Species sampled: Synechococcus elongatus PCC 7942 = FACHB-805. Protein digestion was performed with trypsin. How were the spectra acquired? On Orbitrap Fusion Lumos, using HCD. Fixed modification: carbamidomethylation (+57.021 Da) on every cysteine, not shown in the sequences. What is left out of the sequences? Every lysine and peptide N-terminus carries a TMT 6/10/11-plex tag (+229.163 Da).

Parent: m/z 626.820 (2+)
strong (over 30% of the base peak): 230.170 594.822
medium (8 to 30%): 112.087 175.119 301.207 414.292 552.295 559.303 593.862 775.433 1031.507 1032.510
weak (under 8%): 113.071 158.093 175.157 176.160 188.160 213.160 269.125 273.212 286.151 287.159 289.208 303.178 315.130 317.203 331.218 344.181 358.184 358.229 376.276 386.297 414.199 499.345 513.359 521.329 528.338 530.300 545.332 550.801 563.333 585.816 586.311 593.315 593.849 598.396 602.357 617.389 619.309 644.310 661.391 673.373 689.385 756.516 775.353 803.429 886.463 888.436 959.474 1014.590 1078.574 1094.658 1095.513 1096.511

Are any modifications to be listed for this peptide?
Yes, report oxidation on M7.

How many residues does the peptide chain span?
Peptide length = 9 residues.

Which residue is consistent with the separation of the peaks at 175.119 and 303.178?
Peak-to-peak difference 128.059; matches glutamine (Q), residue mass 128.059.

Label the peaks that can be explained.
112.087 -> Imm-R-NH3 | 158.093 -> y1-NH3 | 175.119 -> y1 | 230.170 -> whole tag | 273.212 -> a1 | 286.151 -> y2-NH3 | 287.159 -> y2-NH3 M+1 | 301.207 -> b1 | 303.178 -> y2 | 386.297 -> a2 | 414.292 -> b2 | 545.332 -> b3 | 594.822 -> precursor-CH4SO²⁺ | 602.357 -> b4 | 644.310 -> y6-CH4SO | 661.391 -> a5 | 689.385 -> b5 | 775.353 -> y7-CH4SO | 775.433 -> a6 | 803.429 -> b6 | 886.463 -> b7-CH4SO | 888.436 -> y8-CH4SO

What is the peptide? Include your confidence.
ALMGSNM[Oxidation]QR, 99%

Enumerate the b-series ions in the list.
b1, b2, b3, b4, b5 and b6.

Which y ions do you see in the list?
y1 and y2.